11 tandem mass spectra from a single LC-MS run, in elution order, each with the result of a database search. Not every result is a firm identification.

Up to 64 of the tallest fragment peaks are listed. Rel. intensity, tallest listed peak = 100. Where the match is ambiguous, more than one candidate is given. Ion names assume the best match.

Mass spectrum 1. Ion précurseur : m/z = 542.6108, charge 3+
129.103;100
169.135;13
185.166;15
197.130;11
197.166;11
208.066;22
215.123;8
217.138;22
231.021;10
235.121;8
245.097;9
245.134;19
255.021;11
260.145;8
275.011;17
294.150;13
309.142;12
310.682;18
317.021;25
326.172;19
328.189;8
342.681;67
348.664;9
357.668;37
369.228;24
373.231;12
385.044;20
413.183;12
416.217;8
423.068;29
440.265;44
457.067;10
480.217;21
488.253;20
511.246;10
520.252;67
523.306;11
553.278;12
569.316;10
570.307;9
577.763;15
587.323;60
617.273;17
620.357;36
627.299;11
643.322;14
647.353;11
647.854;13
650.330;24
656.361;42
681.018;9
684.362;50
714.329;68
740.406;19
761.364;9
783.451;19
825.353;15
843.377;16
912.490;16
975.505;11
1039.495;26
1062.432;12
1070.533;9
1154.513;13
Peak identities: 294.150 y2+; 480.217 y4+; 617.273 y5+; 309.142 y5++; 714.329 y6+; 357.668 y6++; 843.377 y7+; 1039.495 y9+; 520.252 y9++; 1154.513 y10+; 577.763 y10++; 627.299 y11++; 260.145 b2+; 373.231 b3+; 587.323 b5+; 783.451 b7+; 912.490 b8+; 129.103 y1-H2O+; 416.217 y4-CH4SO+; 553.278 y5-CH4SO+; 650.330 y6-CH4SO+; 348.664 y6-H2O++; 825.353 y7-H2O+; 413.183 y7-H2O++; 488.253 y9-CH4SO++; 511.246 y9-H2O++; 569.316 b5-H2O+; 570.307 b5-NH3+; 169.135 PV-CO internal; 197.130 PV internal; 217.138 MI-CO internal; 235.121 PH internal; 245.134 MI internal; 326.172 PVE internal; 328.189 IVD internal
Proposed sequence: KMIVDPVEPHGEM[Oxidation]K
Match confidence: 99%
Chemical formula: C70H116N18O22S2
Calculated mass: 1624.7953 Da
From protein: Transcription intermediary factor 1-beta (TRIM28, Q13263)
Protein's organism: Homo sapiens

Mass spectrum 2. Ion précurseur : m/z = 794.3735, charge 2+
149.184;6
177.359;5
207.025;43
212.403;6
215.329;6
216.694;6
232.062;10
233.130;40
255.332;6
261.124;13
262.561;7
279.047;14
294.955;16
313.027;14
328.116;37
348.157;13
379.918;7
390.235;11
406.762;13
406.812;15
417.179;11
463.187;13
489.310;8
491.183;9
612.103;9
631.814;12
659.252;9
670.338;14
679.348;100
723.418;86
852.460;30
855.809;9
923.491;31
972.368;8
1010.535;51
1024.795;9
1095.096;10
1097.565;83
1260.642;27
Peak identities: 390.235 y4+; 489.310 y5+; 723.418 y7+; 852.460 y8+; 923.491 y9+; 1010.535 y10+; 1097.565 y11+; 1260.642 y12+; 679.348 y13++; 328.116 b3+; 491.183 b4+; 670.338 y13-H2O++; 463.187 a4+; 233.130 PY-CO internal; 261.124 PY internal; 348.157 PYS internal
Proposed sequence: DDPYSSAEPHVSGVK
Match confidence: 99%
Chemical formula: C68H102N18O26
Calculated mass: 1586.7213 Da
From protein: Transcription intermediary factor 1-beta (TRIM28, Q13263)
Protein's organism: Homo sapiens

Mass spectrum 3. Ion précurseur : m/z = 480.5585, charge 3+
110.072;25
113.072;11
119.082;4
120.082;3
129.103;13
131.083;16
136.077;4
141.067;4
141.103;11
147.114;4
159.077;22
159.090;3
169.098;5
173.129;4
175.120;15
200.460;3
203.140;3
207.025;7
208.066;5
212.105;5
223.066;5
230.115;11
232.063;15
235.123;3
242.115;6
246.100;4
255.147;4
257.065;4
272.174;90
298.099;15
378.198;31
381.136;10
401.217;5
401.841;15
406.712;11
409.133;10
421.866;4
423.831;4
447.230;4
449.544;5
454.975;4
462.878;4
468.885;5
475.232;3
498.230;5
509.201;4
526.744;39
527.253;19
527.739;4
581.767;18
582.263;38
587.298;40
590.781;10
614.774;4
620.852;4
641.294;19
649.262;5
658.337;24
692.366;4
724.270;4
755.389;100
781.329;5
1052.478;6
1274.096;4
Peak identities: 175.120 y1+; 272.174 y2+; 401.217 y3+; 587.298 y4+; 658.337 y5+; 755.389 y6+; 378.198 y6++; 1052.478 y8+; 526.744 y8++; 255.147 y2-NH3+; 141.103 PA-CO internal; 169.098 PA internal; 212.105 TQ-H2O internal; 230.115 TQ internal; 235.123 HP internal; 298.099 C[Carbamidomethyl]H internal; 110.072 immonium H; 159.090 immonium W
Proposed sequence: TTQGC[Carbamidomethyl]HPAWEPR
Match confidence: 90%
Not ruled out: TTGQC[Carbamidomethyl]HPAWEPR (10%)
The order of two neighbouring residues is in doubt.
Chemical formula: C61H90N20O19S
Calculated mass: 1438.6412 Da
From protein: Zinc finger protein 8 (ZNF8, P17098)
Protein's organism: Homo sapiens

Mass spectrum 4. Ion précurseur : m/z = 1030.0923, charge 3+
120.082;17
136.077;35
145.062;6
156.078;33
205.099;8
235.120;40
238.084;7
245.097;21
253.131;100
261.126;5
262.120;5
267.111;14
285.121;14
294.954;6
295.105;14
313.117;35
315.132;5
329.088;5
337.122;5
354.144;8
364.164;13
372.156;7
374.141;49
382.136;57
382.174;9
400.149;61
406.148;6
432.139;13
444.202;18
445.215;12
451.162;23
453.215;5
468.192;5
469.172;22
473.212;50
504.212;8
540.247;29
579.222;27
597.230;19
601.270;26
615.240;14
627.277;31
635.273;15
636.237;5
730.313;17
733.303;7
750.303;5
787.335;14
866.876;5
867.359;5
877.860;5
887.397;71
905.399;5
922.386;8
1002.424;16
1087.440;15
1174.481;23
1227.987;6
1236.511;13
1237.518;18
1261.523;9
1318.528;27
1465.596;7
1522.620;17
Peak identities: 156.078 y1+; 253.131 y2+; 382.174 y3+; 453.215 y4+; 540.247 y5+; 627.277 y6+; 887.397 y8+; 444.202 y8++; 1002.424 y9+; 1174.481 y11+; 1318.528 y13+; 1465.596 y14+; 733.303 y14++; 1522.620 y15+; 504.212 b6+; 730.313 b8+; 235.120 y2-H2O+; 364.164 y3-H2O+; 313.117 b4-NH3+; 400.149 b5-NH3+; 615.240 b7-H2O+; 145.062 GS internal; 205.099 GF internal; 261.126 PY internal; 262.120 GFG internal; 315.132 QEG internal; 635.273 PYSSAE internal; 120.082 immonium F; 136.077 immonium Y
Proposed sequence: QGSGSSQ[Deamidated]PMEVQEGYGFGSGDDPYSSAEPH
Match confidence: 40%
Not ruled out: Q[Deamidated]GSGSSQPMEVQEGYGFGSGDDPYSSAEPH (25%); QGSGSSQPMEVQ[Deamidated]EGYGFGSGDDPYSSAEPH (25%)
Positional isomers that this scan does not fully resolve.
From protein: Transcription intermediary factor 1-beta (TRIM28, Q13263)
Protein's organism: Homo sapiens

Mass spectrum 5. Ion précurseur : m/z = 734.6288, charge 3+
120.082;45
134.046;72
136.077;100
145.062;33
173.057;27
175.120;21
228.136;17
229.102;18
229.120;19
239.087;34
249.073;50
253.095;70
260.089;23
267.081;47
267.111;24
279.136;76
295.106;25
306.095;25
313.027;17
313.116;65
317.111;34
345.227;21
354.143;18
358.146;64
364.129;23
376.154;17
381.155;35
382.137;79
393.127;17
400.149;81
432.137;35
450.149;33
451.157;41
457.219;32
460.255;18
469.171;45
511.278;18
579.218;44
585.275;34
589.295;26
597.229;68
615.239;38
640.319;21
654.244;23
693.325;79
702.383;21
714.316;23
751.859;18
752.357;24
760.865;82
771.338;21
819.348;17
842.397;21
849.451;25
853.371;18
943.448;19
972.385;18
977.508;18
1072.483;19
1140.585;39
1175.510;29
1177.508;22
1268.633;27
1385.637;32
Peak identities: 134.046 y1+; 249.073 y2+; 306.095 y3+; 393.127 y4+; 450.149 y5+; 654.244 y7+; 313.116 b4+; 400.149 b5+; 615.239 b7+; 972.385 b10+; 432.137 y5-H2O+; 295.106 b4-H2O+; 382.137 b5-H2O+; 469.171 b6-H2O+; 597.229 b7-H2O+; 260.089 SGD internal; 317.111 GSGD internal; 358.146 PME internal; 585.275 PMEVQ internal; 714.316 PMEVQE internal; 120.082 immonium F; 136.077 immonium Y
Proposed sequence: [Gln->pyro-Glu]-QGSGSSQPMEVQEGYGFGSGDD
Match confidence: 90%
Chemical formula: C90H128N24O39S
Calculated mass: 2200.8491 Da
From protein: Transcription intermediary factor 1-beta (TRIM28, Q13263)
Protein's organism: Homo sapiens

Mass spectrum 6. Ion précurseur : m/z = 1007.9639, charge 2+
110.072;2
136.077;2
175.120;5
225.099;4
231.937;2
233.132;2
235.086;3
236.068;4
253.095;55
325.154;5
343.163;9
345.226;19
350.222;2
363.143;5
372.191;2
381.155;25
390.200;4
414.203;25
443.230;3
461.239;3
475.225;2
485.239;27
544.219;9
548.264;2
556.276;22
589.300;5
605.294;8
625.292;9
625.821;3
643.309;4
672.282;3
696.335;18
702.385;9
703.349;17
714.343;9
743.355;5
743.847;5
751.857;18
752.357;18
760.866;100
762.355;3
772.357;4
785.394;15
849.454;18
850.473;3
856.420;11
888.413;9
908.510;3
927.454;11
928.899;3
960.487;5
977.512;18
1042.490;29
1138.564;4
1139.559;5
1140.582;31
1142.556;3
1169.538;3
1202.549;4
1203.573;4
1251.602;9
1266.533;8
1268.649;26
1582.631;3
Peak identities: 175.120 y1+; 345.226 y3+; 589.300 y5+; 702.385 y6+; 849.454 y7+; 977.512 y8+; 1140.582 y9+; 1268.649 y10+; 703.349 y11++; 760.866 y12++; 443.230 y4-NH3+; 960.487 y8-NH3+; 1251.602 y10-NH3+; 625.821 y10-H2O++; 751.857 y12-H2O++; 752.357 y12-NH3++; 225.099 DH-CO internal; 253.095 DH internal; 381.155 DHQ internal; 544.219 DHQY internal; 110.072 immonium H; 136.077 immonium Y
Proposed sequence: [Carbamyl]-N[Deamidated]AHKDHQYQFLEDAVR
Match confidence: 70%
Not ruled out: [Carbamyl]-NAHKDHQYQFLEDAVR with an M+1 precursor (15%)
The extra dalton could be deamidation or an isotope peak.
From protein: Transcription intermediary factor 1-beta (TRIM28, Q13263)
Protein's organism: Homo sapiens

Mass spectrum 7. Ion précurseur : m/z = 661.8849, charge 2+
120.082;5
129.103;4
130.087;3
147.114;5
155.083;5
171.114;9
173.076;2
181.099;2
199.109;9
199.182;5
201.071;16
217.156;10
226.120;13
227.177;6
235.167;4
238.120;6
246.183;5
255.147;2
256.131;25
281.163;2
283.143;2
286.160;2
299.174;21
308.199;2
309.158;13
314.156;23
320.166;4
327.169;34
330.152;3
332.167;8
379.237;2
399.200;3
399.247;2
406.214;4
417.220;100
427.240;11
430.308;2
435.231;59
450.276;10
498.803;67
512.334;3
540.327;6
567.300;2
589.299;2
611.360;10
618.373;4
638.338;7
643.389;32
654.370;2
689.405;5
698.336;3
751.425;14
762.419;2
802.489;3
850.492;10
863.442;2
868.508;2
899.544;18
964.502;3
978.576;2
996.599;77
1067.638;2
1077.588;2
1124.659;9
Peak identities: 147.114 y1+; 246.183 y2+; 430.308 y4+; 618.373 y6+; 689.405 y7+; 802.489 y8+; 899.544 y9+; 450.276 y9++; 996.599 y10+; 498.803 y10++; 1067.638 y11+; 1124.659 y12+; 611.360 y13++; 199.109 b2+; 256.131 b3+; 327.169 b4+; 762.419 b9+; 964.502 b11+; 1077.588 b12+; 129.103 y1-H2O+; 130.087 y1-NH3+; 181.099 b2-H2O+; 238.120 b3-H2O+; 309.158 b4-H2O+; 406.214 b5-H2O+; 171.114 a2+; 299.174 a4+; 155.083 PG internal; 226.120 PGA internal; 308.199 PPL internal; 379.237 APPL internal; 567.300 PPLAGM internal
Proposed sequence: TPGAPPLAGMAIVK
Match confidence: 99%
Chemical formula: C60H103N15O16S
Calculated mass: 1321.7428 Da
From protein: Transcription intermediary factor 1-beta (TRIM28, Q13263)
Protein's organism: Homo sapiens

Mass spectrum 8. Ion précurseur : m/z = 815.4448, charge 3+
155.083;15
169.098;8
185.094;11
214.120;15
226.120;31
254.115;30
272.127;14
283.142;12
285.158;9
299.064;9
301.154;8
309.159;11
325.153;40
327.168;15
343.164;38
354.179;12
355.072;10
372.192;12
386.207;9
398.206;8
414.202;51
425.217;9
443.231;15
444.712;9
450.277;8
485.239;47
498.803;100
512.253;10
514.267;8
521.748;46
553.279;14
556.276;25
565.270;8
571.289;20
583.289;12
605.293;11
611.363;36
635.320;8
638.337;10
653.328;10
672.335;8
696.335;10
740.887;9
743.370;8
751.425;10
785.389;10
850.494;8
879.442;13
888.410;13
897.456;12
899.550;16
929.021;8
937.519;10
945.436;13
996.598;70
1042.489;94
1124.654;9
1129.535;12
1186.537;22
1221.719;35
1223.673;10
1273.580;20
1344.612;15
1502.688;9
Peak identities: 899.550 y9+; 450.277 y9++; 996.598 y10+; 498.803 y10++; 1124.654 y12+; 1221.719 y13+; 611.363 y13++; 937.519 y21++; 214.120 b3+; 285.158 b4+; 386.207 b5+; 443.231 b6+; 571.289 b7+; 897.456 b11+; 929.021 y21-NH3++; 425.217 b6-H2O+; 553.279 b7-H2O+; 879.442 b11-H2O+; 226.120 PAG internal; 283.142 GQP internal; 301.154 AATG internal; 327.168 PGTA internal
Proposed sequence: AAAATGQPGTAPAGTPGAPPLAGMAIVK
Match confidence: 90%
Chemical formula: C107H178N30O33S
Calculated mass: 2443.2893 Da
From protein: Transcription intermediary factor 1-beta (TRIM28, Q13263)
Protein's organism: Homo sapiens

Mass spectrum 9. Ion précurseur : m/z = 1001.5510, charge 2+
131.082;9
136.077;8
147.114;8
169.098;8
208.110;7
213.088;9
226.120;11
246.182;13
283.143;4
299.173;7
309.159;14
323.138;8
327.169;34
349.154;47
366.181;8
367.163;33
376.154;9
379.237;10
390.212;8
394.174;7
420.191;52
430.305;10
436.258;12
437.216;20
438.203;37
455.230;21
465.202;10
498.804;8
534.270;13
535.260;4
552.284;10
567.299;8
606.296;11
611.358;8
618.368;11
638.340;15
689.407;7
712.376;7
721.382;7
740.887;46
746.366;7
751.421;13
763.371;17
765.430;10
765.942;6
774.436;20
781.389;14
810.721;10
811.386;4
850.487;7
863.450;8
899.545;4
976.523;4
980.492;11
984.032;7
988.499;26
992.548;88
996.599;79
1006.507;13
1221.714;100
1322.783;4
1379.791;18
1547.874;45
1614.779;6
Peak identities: 147.114 y1+; 246.182 y2+; 430.305 y4+; 618.368 y6+; 689.407 y7+; 899.545 y9+; 996.599 y10+; 1221.714 y13+; 611.358 y13++; 1379.791 y15+; 1547.874 y17+; 774.436 y17++; 226.120 b2+; 283.143 b3+; 455.230 b5+; 552.284 b6+; 781.389 b9+; 1006.507 b12+; 765.430 y17-H2O++; 208.110 b2-H2O+; 366.181 b4-H2O+; 367.163 b4-NH3+; 437.216 b5-H2O+; 438.203 b5-NH3+; 534.270 b6-H2O+; 535.260 b6-NH3+; 606.296 b7-NH3+; 763.371 b9-H2O+; 988.499 b12-H2O+; 992.548 p-H2O++; 169.098 AP internal; 327.169 PGTA internal; 379.237 APPL internal; 436.258 PPLAG internal; 567.299 PPLAGM internal
Proposed sequence: QPGTAPAGTPGAPPLAGMAIVK
Match confidence: 99%
Chemical formula: C89H148N24O26S
Calculated mass: 2001.0717 Da
From protein: Transcription intermediary factor 1-beta (TRIM28, Q13263)
Protein's organism: Homo sapiens

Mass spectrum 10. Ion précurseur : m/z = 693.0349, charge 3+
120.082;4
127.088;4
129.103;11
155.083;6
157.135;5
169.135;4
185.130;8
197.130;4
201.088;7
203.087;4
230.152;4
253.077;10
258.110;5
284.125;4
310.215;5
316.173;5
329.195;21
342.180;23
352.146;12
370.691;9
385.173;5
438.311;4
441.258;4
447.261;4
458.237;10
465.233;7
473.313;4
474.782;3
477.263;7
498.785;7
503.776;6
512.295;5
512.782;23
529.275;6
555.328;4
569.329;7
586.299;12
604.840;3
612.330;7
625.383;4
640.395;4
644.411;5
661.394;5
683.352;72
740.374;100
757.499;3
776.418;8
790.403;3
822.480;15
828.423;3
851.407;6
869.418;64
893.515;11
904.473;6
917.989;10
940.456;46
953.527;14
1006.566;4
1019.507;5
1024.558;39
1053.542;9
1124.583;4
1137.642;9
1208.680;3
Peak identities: 329.195 y3+; 458.237 y4+; 529.275 y5+; 586.299 y6+; 683.352 y7+; 342.180 y7++; 740.374 y8+; 370.691 y8++; 869.418 y9+; 940.456 y10+; 1053.542 y11+; 1124.583 y12+; 155.083 b2+; 284.125 b3+; 385.173 b4+; 822.480 b8+; 953.527 b9+; 477.263 b9++; 1024.558 b10+; 512.782 b10++; 1137.642 b11+; 569.329 b11++; 1208.680 b12+; 604.840 b12++; 851.407 y9-H2O+; 503.776 b10-H2O++; 127.088 a2+; 157.135 AL-CO internal; 169.135 PV-CO internal; 185.130 AL internal; 197.130 PV internal; 201.088 AE internal; 203.087 MA internal; 230.152 TK internal; 258.110 AEG internal; 310.215 PVL internal; 316.173 LMA internal; 438.311 KPVL internal; 441.258 PVLM internal; 512.295 PVLMA internal; 625.383 PVLMAL internal
Proposed sequence: GPETKPVLMALAEGPGAEGPR
Match confidence: 99%
Chemical formula: C90H149N25O29S
Calculated mass: 2076.0674 Da
From protein: Transcription intermediary factor 1-beta (TRIM28, Q13263)
Protein's organism: Homo sapiens

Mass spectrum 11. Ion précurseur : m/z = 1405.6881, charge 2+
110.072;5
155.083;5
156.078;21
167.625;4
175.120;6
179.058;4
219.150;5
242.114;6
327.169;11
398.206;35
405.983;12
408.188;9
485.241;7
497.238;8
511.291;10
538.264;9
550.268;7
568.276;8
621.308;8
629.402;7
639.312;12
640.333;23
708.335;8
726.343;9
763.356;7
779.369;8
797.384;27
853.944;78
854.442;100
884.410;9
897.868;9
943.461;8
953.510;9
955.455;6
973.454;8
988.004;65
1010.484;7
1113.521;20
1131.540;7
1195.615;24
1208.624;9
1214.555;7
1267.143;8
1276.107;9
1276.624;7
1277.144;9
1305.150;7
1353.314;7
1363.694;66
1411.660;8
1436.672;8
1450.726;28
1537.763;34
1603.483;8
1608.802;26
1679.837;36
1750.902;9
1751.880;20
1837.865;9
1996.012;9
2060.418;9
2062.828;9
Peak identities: 156.078 y1+; 398.206 y3+; 511.291 y4+; 640.333 y5+; 953.510 y8+; 1195.615 y12+; 1363.694 y14+; 1450.726 y15+; 1537.763 y16+; 1608.802 y17+; 1679.837 y18+; 1276.107 y29++; 973.454 b12+; 1131.540 b14+; 242.114 b3-H2O+; 497.238 b6-H2O+; 568.276 b7-H2O+; 639.312 b8-H2O+; 726.343 b9-H2O+; 797.384 b10-H2O+; 884.410 b11-H2O+; 955.455 b12-H2O+; 1113.521 b14-H2O+; 327.169 APSA internal; 485.241 PSAAAS internal; 110.072 immonium H
Proposed sequence: STAPSAAASASASAAASSPAGGGAEALELLEH
Match confidence: 90%
Chemical formula: C116H188N34O47
Calculated mass: 2809.3366 Da
From protein: Transcription intermediary factor 1-beta (TRIM28, Q13263)
Protein's organism: Homo sapiens

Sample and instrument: The sample analysed here came from Homo sapiens. These are HCD spectra.